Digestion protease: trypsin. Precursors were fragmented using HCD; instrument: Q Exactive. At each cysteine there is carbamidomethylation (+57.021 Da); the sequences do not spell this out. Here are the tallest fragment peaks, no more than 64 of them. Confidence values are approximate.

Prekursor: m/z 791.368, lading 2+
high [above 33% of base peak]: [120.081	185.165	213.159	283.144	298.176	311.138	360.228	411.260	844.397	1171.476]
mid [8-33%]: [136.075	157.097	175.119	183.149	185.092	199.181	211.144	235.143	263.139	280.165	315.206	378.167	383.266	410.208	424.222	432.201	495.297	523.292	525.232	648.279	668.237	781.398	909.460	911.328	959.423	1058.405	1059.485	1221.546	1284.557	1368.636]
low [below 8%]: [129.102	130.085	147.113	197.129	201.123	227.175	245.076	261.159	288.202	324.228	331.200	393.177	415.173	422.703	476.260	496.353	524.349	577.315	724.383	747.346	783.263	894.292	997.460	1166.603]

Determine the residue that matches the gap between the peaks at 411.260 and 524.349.
The distance between the peaks is 113.089, which fits the residue mass of leucine or isoleucine (L/I), 113.084.

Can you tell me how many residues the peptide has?
13 amino acid residues.

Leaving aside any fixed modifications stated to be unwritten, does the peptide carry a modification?
None to report.

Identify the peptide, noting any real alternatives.
SPLIIFQDCDMDK
Estimated confidence: 99%

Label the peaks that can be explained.
120.081 is imm F, 129.102 is y1-18, 130.085 is y1-17, 147.113 is y1, 157.097 is a2, 185.092 is b2, 280.165 is b3-18, 298.176 is b3, 324.228 is internal-PLI, 383.266 is a4, 393.177 is y3, 411.260 is b4, 524.349 is b5, 668.237 is y5, 783.263 is y6, 894.292 is y7-17, 911.328 is y7, 1171.476 is y9, 1284.557 is y10

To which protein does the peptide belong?
10-formyltetrahydrofolate dehydrogenase (TRIADDRAFT_37496, B3RUH8, Trichoplax adhaerens), residues 696 to 708.

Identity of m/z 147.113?
m/z 147.113 represents y1, namely the last residue (K), charge 1+.

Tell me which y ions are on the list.
y1, y3, y5, y6, y7, y9 and y10.

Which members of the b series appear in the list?
b2, b3, b4 and b5.